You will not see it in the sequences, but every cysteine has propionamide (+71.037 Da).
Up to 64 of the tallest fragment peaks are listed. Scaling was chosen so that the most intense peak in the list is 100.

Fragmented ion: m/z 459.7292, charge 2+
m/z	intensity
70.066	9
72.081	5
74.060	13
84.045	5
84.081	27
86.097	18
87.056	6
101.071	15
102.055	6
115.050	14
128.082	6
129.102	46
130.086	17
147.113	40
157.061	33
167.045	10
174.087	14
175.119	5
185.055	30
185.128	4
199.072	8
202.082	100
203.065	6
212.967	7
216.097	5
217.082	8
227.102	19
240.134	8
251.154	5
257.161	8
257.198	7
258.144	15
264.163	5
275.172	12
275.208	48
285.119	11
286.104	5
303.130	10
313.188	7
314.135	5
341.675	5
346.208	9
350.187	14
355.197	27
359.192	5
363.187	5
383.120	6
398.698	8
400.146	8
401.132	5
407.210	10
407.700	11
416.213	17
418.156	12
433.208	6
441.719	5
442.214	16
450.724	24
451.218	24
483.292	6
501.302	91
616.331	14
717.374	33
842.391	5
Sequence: SNTDPEKK (confident)
Molecular formula: C37H63N11O16; Theoretical neutral mass: 917.4454 Da; Intensity explained: 78%; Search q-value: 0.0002; Source protein: Endoribonuclease LACTB2 (LACTB2, Q1LZ83); Residues: 276-283; Species: Bos taurus; Observed mass: 917.444 Da
Explained peaks: y1 = 147.113 | y2 = 275.208 | y4 = 501.302 | y4++ = 251.154 | y5 = 616.331 | y6 = 717.374 | y6++ = 359.192 | y7++ = 416.213 | b2 = 202.082 | b3 = 303.130 | b4 = 418.156 | y1-H2O = 129.102 | y1-NH3 = 130.086 | y2-H2O = 257.198 | y4-H2O = 483.292 | y6-H2O++ = 350.187 | y7-H2O++ = 407.210 | y7-NH3++ = 407.700 | b2-NH3 = 185.055 | b3-H2O = 285.119 | b3-NH3 = 286.104 | b4-H2O = 400.146 | b4-NH3 = 401.132 | a2 = 174.087 | parent-H2O++ = 450.724 | parent-NH3++ = 451.218 | internal-TD-H2O = 199.072 | internal-NT = 216.097 | internal-TD = 217.082 | internal-PE = 227.102 | internal-EK-H2O = 240.134 | internal-EK = 258.144 | internal-TDP = 314.135 | internal-PEK = 355.197 | immonium P = 70.066 | immonium T = 74.060 | immonium E-H2O = 84.045 | immonium K-NH3 = 84.081 | immonium N = 87.056 | immonium E = 102.055

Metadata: Origin (species): Bos taurus. Sample details: strain: German Holstein; material: kidney cortex and medulla; medium: total mixed ration, 15% crude protein. Proteins were digested with trypsin. Acquired on Q Exactive HF.